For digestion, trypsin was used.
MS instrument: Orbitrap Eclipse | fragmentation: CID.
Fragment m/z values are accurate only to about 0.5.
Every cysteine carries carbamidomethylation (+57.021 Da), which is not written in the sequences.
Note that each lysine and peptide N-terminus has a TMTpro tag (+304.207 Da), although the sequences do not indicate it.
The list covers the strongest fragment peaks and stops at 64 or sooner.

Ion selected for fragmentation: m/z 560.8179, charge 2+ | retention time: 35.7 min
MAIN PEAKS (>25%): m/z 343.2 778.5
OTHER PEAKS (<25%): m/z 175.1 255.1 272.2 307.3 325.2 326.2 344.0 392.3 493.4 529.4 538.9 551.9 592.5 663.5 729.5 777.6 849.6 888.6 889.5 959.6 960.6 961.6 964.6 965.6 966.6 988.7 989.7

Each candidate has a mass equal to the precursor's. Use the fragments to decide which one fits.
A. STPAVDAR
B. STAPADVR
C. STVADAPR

The answer is C.

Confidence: very strong, 99%
Peak assignments: 175.1 -> y1, 255.1 -> y2-NH3, 272.2 -> y2, 325.2 -> y3-H2O, 343.2 -> y3, 392.3 -> b1, 493.4 -> b2, 551.9 -> p-H2O^2, 592.5 -> b3, 663.5 -> b4, 778.5 -> b5, 849.6 -> b6